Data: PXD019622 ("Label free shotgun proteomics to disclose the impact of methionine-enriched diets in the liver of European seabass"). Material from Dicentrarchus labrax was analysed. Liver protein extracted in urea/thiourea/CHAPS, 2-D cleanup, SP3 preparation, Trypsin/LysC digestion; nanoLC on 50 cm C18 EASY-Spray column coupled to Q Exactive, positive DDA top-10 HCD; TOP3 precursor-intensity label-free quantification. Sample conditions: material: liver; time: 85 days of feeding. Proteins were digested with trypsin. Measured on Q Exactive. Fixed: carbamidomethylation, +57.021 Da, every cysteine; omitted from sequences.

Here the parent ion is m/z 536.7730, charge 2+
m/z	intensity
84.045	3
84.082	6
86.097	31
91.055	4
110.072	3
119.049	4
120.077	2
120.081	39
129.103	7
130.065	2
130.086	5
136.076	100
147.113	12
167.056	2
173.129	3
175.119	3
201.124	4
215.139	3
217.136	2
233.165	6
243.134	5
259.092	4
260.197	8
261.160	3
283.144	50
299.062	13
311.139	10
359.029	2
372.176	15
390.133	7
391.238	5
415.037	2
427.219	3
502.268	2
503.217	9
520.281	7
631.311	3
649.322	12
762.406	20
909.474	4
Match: YFIEEMIK
Reliability: 99%
Molecular formula: C51H77N9O14S; Bonds covered: 7 of 7; Source protein: UDP-glucose 4-epimerase (zbtb8a, A0A8C4DCH4); Taxon: Dicentrarchus labrax; Order taken from the database: none
Labelled peaks:
imm(Y)	136.076
a2	283.144
imm(F)	120.081
imm(L/I)	86.097
y6	762.406
int(IEE)	372.176
y5	649.322
y1	147.113
b2	311.139
int(IEEM)	503.217
y2	260.197
y1-H2O	129.103
y4	520.281
int(EEM)	390.133
int(FI-CO)	233.165
imm(K-NH3)	84.082
y3	391.238
y1-NH3	130.086
int(IE)	243.134
int(EE)	259.092
y7	909.474
int(IE-CO)	215.139
imm(E-H2O)	84.045
y5-H2O	631.311
int(FI)	261.160
y4-H2O	502.268